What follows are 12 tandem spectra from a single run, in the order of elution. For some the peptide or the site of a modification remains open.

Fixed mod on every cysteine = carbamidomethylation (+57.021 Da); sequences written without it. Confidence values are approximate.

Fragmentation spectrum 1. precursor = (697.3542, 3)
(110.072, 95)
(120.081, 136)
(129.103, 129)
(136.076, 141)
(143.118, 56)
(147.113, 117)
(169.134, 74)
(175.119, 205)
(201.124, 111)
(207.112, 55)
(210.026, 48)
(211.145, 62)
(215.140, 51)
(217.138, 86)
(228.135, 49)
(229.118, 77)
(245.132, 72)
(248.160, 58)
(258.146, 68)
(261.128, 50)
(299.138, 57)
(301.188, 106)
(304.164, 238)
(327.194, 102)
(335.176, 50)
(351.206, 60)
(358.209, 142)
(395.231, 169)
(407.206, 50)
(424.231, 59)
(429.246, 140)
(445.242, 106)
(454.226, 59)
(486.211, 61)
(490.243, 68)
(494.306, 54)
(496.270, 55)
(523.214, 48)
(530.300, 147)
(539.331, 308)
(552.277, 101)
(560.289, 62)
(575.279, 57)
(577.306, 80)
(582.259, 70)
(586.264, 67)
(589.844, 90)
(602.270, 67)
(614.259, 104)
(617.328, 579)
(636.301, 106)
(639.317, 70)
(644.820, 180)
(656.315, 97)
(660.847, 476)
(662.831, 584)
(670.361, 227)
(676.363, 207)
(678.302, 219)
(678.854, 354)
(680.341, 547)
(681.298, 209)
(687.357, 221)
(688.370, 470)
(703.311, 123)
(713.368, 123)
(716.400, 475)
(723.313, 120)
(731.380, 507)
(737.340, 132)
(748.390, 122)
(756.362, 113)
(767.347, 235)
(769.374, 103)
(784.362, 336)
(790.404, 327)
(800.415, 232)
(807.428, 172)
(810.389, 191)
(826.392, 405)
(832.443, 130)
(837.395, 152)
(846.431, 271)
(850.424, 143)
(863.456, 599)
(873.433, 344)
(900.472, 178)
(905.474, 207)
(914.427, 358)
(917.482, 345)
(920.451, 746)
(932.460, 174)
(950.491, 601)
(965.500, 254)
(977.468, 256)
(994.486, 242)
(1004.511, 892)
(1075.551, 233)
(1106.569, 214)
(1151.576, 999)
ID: AVGGQDQQPSGLSFVSTAGPGK at M+2, 99%
Molecular formula: C89H142N26O32
Monoisotopic mass: 2087.0283 Da
Cleavages seen: 11 of 21
Taxon: Toxoplasma gondii
What each peak is: F immonium at 120.081; y1-H2O at 129.103; a2 at 143.118; y1 at 147.113; b3 at 228.135; y3 at 301.188; y4 at 358.209; y5 at 429.246; y6 at 530.300; y7 at 617.328; y8 at 716.400; a8 at 756.362; b8 at 784.362; y9-NH3 at 846.431; y9 at 863.456; y10 at 950.491

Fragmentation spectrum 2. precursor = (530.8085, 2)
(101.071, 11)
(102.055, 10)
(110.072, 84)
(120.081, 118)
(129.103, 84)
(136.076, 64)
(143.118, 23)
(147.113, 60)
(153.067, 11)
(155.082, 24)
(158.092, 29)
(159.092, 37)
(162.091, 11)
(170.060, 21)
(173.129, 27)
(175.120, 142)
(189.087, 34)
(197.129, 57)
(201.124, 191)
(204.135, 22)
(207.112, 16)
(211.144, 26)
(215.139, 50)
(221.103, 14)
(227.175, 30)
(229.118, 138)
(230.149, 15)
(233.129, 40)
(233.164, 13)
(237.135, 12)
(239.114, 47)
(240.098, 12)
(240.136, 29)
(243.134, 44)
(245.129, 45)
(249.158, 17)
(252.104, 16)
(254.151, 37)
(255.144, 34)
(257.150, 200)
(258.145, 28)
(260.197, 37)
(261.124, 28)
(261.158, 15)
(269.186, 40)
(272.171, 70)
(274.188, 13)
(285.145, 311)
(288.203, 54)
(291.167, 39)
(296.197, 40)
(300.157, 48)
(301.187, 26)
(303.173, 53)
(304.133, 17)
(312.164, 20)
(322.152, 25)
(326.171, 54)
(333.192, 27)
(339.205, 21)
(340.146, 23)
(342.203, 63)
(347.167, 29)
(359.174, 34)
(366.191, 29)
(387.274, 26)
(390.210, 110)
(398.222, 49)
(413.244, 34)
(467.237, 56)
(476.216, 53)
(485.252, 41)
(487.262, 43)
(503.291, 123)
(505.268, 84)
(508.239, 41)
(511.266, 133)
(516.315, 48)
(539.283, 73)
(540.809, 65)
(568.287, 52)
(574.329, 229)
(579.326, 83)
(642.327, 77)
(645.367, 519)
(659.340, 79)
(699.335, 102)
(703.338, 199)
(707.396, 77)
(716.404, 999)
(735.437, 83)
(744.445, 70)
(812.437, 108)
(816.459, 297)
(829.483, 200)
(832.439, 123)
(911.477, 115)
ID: DLLAAALGASR at M+3, 99%
Molecular formula: C45H80N14O15
Monoisotopic mass: 1056.5928 Da
Cleavages seen: 8 of 10
What each peak is: y1-NH3 at 158.092; y1 at 175.120; a2 at 201.124; b2 at 229.118; y2-NH3 at 245.129; y3 at 333.192; b3 at 342.203; y4 at 390.210; b4 at 413.244; y5 at 503.291; y6 at 574.329; y7 at 645.367; b8-H2O at 707.396; y8 at 716.404; y9 at 829.483

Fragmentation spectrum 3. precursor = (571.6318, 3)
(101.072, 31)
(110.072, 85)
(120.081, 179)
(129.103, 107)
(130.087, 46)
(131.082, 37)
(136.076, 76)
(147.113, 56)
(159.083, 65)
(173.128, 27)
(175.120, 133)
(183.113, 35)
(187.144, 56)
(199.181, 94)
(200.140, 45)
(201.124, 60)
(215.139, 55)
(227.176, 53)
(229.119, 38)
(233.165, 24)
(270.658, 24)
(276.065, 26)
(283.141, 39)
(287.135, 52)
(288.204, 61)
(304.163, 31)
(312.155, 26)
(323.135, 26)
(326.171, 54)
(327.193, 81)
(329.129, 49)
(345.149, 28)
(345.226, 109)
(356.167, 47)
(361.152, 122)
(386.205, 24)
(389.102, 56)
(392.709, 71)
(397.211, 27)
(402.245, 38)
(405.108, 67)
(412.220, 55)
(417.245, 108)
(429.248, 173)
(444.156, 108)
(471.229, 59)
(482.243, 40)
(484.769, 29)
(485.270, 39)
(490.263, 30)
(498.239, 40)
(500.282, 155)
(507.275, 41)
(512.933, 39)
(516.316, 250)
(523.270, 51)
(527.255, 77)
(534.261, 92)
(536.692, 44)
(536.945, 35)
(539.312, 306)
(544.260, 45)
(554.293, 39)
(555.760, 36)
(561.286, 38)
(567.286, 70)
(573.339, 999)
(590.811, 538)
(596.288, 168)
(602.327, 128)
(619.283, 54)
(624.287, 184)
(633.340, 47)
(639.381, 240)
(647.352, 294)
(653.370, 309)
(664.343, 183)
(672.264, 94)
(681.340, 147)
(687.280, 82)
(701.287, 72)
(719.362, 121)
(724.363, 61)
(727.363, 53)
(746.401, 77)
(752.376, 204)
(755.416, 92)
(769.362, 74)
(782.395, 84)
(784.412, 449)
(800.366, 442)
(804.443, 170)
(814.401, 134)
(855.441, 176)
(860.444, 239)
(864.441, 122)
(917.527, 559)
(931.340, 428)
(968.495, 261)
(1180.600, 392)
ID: SAQVFPDLAHFAPNAK, 99%
Molecular formula: C79H117N21O22
Monoisotopic mass: 1711.8682 Da
Cleavages seen: 10 of 15
Cleavage: one end was not made by the enzyme
What each peak is: Q immonium at 101.072; H immonium at 110.072; F immonium at 120.081; y1-H2O at 129.103; y1-NH3 at 130.087; a2 at 131.082; y1 at 147.113; y2-H2O at 200.140; y2-NH3 at 201.124; int(APN) at 283.141; b3 at 287.135; int(PDL) at 326.171; b4 at 386.205; y7^2+ at 392.709; int(PDLA) at 397.211; y4-NH3 at 412.220; y4 at 429.248; y9^2+ at 484.769; y5 at 500.282; y11^2+ at 590.811; y6 at 647.352; y12^2+ at 664.343; int(PDLAHF) at 681.340; y7 at 784.412; y8 at 855.441; y11 at 1180.600

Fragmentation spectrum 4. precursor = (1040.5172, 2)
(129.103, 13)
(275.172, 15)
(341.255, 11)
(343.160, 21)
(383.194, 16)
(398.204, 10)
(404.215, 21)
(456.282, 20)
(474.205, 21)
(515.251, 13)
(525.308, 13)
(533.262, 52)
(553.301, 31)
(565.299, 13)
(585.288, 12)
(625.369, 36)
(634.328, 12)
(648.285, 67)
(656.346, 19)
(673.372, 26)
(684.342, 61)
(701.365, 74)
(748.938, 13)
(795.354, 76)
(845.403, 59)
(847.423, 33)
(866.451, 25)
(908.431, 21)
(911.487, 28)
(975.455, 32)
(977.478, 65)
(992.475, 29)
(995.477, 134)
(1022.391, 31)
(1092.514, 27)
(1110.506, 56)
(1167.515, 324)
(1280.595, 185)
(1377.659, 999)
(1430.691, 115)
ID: KVLDNMPIGDSLFDEEGAK at M+2, 99%
Molecular formula: C90H144N22O32S
Monoisotopic mass: 2077.0038 Da
Cleavages seen: 14 of 18
Taxon: Toxoplasma gondii
What each peak is: y1-H2O at 129.103; y3 at 275.172; b3 at 341.255; int(LDN) at 343.160; int(PIGD) at 383.194; y4 at 404.215; b4 at 456.282; int(LDNM) at 474.205; y5-H2O at 515.251; y5 at 533.262; b5-NH3 at 553.301; y6 at 648.285; a6 at 673.372; b6-NH3 at 684.342; b6 at 701.365; y7 at 795.354; y8 at 908.431; b8 at 911.487; y18^2+ at 975.455; y9 at 995.477; y10 at 1110.506; y11 at 1167.515; y12 at 1280.595; y13 at 1377.659

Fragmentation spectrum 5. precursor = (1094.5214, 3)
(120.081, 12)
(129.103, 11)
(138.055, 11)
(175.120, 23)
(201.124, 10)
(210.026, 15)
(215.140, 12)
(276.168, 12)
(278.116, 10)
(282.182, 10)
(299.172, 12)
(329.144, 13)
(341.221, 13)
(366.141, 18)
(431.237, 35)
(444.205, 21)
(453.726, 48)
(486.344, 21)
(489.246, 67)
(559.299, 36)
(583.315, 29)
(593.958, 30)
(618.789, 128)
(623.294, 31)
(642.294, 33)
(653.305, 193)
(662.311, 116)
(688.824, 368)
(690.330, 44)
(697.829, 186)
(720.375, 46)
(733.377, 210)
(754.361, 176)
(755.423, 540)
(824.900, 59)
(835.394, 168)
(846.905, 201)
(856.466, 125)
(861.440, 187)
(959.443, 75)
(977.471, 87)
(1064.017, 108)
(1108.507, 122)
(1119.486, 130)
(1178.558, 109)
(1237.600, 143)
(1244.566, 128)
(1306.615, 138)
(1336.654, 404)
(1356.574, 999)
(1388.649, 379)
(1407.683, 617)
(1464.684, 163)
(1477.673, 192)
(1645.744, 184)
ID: SRPELHDAAMQSAIQGLSGSDGAMDPVGAHFK at M+1, 98%
Molecular formula: C138H218N42O47S2
Monoisotopic mass: 3279.5401 Da
Cleavages seen: 17 of 31
Taxon: Toxoplasma gondii
What each peak is: F immonium at 120.081; y1-H2O at 129.103; int(LS) at 201.124; y2-H2O at 276.168; int(IQG) at 299.172; y3 at 431.237; b8^2+ at 453.726; b9^2+ at 489.246; y5 at 559.299; b5 at 583.315; b11^2+ at 618.789; b12-H2O^2+ at 653.305; b12^2+ at 662.311; b13-H2O^2+ at 688.824; b13^2+ at 697.829; b6 at 720.375; b14^2+ at 754.361; y7 at 755.423; b7 at 835.394; b16^2+ at 846.905; b9 at 977.471; b10 at 1108.507; y12 at 1244.566; y14 at 1388.649; y17 at 1645.744

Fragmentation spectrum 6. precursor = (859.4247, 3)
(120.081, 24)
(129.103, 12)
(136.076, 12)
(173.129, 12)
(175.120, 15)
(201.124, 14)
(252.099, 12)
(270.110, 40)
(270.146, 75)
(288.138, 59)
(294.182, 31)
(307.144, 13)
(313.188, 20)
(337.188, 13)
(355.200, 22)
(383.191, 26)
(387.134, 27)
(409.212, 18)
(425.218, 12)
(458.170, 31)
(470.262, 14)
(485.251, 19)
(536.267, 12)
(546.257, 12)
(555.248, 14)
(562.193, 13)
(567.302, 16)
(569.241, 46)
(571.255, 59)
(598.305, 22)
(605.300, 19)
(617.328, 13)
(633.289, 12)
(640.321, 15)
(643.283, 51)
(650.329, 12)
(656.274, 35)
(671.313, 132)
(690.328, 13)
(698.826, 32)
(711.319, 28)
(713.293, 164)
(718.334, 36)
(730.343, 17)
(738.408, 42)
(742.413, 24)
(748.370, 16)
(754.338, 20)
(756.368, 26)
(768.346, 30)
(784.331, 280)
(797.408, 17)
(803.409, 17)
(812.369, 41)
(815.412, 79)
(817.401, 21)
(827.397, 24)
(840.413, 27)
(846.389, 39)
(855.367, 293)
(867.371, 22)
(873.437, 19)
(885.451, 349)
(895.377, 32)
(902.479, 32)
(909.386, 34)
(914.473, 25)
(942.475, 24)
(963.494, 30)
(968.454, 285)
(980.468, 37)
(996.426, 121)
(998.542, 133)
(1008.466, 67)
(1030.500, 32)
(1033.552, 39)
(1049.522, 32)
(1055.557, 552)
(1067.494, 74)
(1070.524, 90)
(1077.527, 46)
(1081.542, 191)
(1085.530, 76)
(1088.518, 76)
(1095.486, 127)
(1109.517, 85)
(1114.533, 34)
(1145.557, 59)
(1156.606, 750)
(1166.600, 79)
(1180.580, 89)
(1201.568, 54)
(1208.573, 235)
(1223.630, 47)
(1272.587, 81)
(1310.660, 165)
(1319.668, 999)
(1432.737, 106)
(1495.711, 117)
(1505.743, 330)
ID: STVLSLDW(diox)HPNNVLLAAGSCDFK, 80%; alternatively another sequence or form, 20%
What each peak is: F immonium at 120.081; y1-H2O at 129.103; b3-H2O at 270.146; y2 at 294.182; int(LAAG) at 313.188; y3 at 409.212; int(PNNV) at 425.218; b5-H2O at 470.262; b9^2+ at 536.267; y4 at 569.241; b11-NH3^2+ at 633.289; y5 at 656.274; b12-NH3^2+ at 690.328; b12^2+ at 698.826; y6 at 713.293; b13^2+ at 748.370; y7 at 784.331; y8 at 855.367; y9 at 968.454; y10 at 1081.542; y19^2+ at 1088.518; b13 at 1495.711; y14 at 1505.743

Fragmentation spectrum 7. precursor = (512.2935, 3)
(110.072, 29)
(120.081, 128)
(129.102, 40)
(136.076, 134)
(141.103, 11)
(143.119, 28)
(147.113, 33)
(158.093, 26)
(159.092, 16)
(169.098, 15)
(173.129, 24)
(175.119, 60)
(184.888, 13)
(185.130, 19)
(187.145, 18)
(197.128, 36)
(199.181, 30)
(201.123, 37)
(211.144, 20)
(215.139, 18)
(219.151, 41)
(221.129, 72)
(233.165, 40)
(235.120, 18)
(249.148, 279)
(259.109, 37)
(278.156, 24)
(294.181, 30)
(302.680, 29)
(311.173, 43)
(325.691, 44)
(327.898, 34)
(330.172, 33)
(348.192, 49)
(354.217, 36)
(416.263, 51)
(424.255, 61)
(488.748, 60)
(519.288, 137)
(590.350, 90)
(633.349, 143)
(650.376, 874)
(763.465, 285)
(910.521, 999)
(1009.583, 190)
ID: YLTFVFLPHLQR at M+1, 99%
Molecular formula: C76H112N18O16
Monoisotopic mass: 1532.8504 Da
Cleavages seen: 6 of 11
What each peak is: H immonium at 110.072; F immonium at 120.081; Y immonium at 136.076; y1-NH3 at 158.093; y1 at 175.119; int(LT-CO) at 187.145; int(LT-H2O) at 197.128; int(LP) at 211.144; int(LT) at 215.139; int(PH) at 235.120; y5^2+ at 325.691; int(TFV) at 348.192; y3 at 416.263; y5-NH3 at 633.349; y5 at 650.376; y6 at 763.465; y7 at 910.521; y8 at 1009.583

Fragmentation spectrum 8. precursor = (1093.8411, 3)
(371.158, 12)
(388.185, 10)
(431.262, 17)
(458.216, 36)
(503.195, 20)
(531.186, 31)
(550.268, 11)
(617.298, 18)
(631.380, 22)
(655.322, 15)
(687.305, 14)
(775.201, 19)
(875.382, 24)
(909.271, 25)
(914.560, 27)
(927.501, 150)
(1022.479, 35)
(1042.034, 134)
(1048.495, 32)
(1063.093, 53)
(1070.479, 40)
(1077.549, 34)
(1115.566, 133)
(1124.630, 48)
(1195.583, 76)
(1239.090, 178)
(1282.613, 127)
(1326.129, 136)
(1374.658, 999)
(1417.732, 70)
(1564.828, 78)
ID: APSDCPSSSCFGGDMAEELRPLQQELLQR at M+1, 90%
Molecular formula: C135H216N40O49S3
Monoisotopic mass: 3277.4802 Da
Cleavages seen: 10 of 28
Taxon: Toxoplasma gondii
What each peak is: b4 at 371.158; b5 at 531.186; y15^2+ at 927.501; y18^2+ at 1042.034; y19^2+ at 1115.566; y9 at 1124.630; y20^2+ at 1195.583; y21^2+ at 1239.090; y22^2+ at 1282.613; y23^2+ at 1326.129; y24^2+ at 1374.658

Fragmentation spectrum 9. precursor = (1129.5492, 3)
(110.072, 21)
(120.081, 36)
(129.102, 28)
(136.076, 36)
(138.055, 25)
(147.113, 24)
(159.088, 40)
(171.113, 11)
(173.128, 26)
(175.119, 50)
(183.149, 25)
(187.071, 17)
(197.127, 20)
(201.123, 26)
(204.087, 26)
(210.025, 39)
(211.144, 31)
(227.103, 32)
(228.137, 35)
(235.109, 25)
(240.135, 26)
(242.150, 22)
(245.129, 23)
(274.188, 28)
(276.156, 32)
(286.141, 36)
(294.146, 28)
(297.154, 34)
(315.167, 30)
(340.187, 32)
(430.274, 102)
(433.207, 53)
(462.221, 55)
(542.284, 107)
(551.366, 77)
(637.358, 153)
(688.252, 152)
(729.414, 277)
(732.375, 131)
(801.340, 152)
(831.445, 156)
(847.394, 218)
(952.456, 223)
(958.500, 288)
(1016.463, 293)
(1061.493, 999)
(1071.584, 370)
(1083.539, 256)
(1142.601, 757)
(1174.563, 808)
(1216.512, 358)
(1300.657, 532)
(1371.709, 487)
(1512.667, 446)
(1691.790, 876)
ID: QVSVQLPEIDM(ox)EEDQDAAASAALNDAVEGVVR at M+1, 85%; alternatively another sequence or form, 15%
Molecular formula: C140H229N39O56S
Monoisotopic mass: 3384.5991 Da
Cleavages seen: 11 of 31
Taxon: Toxoplasma gondii
What each peak is: y1 at 175.119; b2 at 228.137; y2 at 274.188; int(DAV) at 286.141; b3-H2O at 297.154; b3 at 315.167; int(LPE) at 340.187; y4 at 430.274; b5 at 542.284; b6-H2O at 637.358; y7 at 729.414; y9 at 958.500; y10 at 1071.584; y11 at 1142.601; y14 at 1371.709

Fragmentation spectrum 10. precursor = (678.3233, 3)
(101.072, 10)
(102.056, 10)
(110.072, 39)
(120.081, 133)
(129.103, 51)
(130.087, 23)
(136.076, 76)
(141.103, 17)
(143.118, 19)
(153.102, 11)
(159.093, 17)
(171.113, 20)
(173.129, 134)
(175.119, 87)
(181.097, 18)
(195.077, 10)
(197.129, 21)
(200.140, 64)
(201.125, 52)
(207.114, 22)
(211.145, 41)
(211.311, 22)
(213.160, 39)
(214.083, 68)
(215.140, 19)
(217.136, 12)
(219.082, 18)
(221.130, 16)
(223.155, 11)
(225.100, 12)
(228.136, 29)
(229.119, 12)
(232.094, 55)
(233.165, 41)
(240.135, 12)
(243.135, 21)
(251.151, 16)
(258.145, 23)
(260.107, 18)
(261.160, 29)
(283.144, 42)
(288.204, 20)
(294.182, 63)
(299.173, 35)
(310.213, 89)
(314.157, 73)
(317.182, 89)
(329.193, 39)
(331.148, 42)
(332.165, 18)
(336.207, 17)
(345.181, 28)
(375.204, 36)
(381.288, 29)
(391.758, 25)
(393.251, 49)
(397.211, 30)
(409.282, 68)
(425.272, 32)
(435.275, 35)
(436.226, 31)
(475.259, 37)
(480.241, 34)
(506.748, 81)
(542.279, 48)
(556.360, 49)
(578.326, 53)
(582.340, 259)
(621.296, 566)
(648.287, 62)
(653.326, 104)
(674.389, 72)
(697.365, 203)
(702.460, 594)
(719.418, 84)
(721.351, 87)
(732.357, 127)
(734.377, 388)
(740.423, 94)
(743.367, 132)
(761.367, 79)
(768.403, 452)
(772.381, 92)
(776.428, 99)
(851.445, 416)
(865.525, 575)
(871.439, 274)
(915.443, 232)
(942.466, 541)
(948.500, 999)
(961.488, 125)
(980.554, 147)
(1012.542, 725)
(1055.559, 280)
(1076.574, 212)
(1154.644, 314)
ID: MSIVCIGMGAPM(ox)ADFFIR at M+1, 98%
Molecular formula: C89H142N22O24S4
Monoisotopic mass: 2030.9450 Da
Cleavages seen: 13 of 17
Taxon: Toxoplasma gondii
What each peak is: F immonium at 120.081; y1 at 175.119; b2 at 219.082; y2 at 288.204; b3-H2O at 314.157; b3 at 332.165; y3 at 435.275; y8^2+ at 506.748; y9^2+ at 542.279; y4 at 582.340; y5 at 697.365; y13^2+ at 721.351; b7-H2O at 743.367; b7 at 761.367; y6 at 768.403; y7-CH4SO at 851.445; y7 at 915.443; y8-CH4SO at 948.500

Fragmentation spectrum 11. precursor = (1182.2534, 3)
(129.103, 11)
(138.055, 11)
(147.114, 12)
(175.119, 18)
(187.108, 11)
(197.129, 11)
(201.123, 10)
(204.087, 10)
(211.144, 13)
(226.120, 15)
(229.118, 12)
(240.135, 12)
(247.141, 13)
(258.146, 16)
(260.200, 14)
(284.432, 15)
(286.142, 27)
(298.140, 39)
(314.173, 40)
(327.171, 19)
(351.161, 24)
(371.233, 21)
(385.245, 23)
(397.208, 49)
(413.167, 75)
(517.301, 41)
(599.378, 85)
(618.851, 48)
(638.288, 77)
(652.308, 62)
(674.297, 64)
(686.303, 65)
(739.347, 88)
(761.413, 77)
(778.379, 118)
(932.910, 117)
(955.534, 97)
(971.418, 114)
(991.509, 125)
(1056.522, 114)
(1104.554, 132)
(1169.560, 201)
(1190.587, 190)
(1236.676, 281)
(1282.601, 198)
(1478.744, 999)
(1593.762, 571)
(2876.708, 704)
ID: VVDVFSM(ox)PQSGNSVSVEAVDPVYQTEMLEQLK at M+3, 60%; alternatively VVDVFSMP(ox)QSGNSVSVEAVDPVYQTEMLEQLK at M+3, 20%; alternatively another sequence or form, 20%
Positional isomers that this scan does not fully resolve.
Taxon: Toxoplasma gondii
What each peak is, assuming the first: y1-H2O at 129.103; y1 at 147.114; y2 at 260.200; int(AVD) at 286.142; b3 at 314.173; y3-NH3 at 371.233; y4 at 517.301; y6 at 761.413; y8 at 991.509; y12 at 1478.744; y13 at 1593.762

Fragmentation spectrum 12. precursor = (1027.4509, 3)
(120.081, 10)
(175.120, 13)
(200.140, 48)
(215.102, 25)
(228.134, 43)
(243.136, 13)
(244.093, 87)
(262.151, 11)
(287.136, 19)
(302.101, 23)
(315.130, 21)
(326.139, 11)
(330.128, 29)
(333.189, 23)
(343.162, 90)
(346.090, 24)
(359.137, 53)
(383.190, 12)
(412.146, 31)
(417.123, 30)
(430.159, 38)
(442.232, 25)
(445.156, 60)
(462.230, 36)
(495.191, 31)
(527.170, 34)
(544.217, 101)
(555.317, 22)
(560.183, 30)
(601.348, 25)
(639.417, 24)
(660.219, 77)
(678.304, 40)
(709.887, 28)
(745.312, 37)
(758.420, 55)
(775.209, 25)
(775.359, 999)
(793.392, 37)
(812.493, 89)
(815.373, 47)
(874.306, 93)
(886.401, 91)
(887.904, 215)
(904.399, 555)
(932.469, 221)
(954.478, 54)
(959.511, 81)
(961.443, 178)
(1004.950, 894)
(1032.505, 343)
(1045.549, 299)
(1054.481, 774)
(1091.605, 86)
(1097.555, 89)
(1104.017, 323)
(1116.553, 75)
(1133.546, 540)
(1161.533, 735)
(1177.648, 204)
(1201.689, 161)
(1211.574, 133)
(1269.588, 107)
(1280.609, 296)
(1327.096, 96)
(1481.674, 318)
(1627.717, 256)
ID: AGDADDDVDVVSFFEW(diox)FTKEPSEEASR, 90%
Molecular formula: C134H190N32O52
Monoisotopic mass: 3079.3207 Da
Cleavages seen: 21 of 26
Taxon: Toxoplasma gondii
What each peak is: F immonium at 120.081; y1 at 175.120; int(DV) at 215.102; b3 at 244.093; y2 at 262.151; y5-H2O^2+ at 287.136; int(DAD) at 302.101; b4 at 315.130; int(DDV) at 330.128; y3 at 333.189; int(DDD) at 346.090; b5-H2O at 412.146; int(DADD) at 417.123; b5 at 430.159; int(KEPS) at 442.232; int(DDDV) at 445.156; y4 at 462.230; int(FEW(diox)) at 495.191; b6-H2O at 527.170; b7 at 660.219; y6 at 678.304; y7 at 775.359; b9 at 874.306; y8-H2O at 886.401; y14^2+ at 887.904; y8 at 904.399; y15^2+ at 961.443; y16^2+ at 1004.950; y9 at 1032.505; y17^2+ at 1054.481; y18^2+ at 1104.017; y10 at 1133.546; y19^2+ at 1161.533; y11 at 1280.609; y12-NH3 at 1481.674; y13 at 1627.717

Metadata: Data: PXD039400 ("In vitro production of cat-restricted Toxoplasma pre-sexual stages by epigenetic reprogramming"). Species listed for the study: Homo sapiens and Toxoplasma gondii RH. Enzyme: trypsin. Instrument used: Q Exactive HF.